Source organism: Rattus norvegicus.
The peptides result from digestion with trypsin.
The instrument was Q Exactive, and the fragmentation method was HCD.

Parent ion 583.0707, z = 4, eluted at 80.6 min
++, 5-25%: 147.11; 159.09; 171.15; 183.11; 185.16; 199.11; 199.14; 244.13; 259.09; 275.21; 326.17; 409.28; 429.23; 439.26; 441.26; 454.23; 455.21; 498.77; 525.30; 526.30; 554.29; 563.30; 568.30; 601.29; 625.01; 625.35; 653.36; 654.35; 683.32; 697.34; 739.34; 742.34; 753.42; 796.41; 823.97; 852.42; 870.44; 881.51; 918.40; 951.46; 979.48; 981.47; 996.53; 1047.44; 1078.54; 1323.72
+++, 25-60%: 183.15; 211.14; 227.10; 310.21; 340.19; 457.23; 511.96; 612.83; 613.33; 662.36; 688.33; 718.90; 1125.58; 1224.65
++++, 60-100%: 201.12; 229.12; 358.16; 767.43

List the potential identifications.
VEEVPELPLVVEDKVESYKK
Assignment confidence: firm, 99%

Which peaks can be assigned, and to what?
mz,ion
229.12,b2
201.12,a2
358.16,b3
767.43,y13(2+)
211.14,int(LP)
662.36,y11(2+)
183.15,int(LP-CO)
227.10,int(PE)
457.23,b4
613.33,y10(2+) M+1
340.19,int(PEL)
1224.65,y10
612.83,y10(2+)
1125.58,y9
511.96,y13(3+)
310.21,int(PLV)
718.90,y12(2+)
654.35,y5
554.29,b5
683.32,b6
753.42,y6
429.23,a4
147.11,y1
796.41,b7
881.51,y7
525.30,y4
1323.72,y11
996.53,y8
653.36,y11-H2O(2+)
625.35,y16(3+) M+1
199.11,int(PE-CO)
171.15,int(VV-CO)
455.21,int(EEVP)
275.21,y2
823.97,y14(2+)
326.17,int(EVP)
498.77,y8(2+)
259.09,int(EE)
563.30,y9(2+)
409.28,int(PLVV)
441.26,y7(2+)
625.01,y16(3+)
199.14,int(VV)
244.13,int(DK)
439.26,int(VPEL)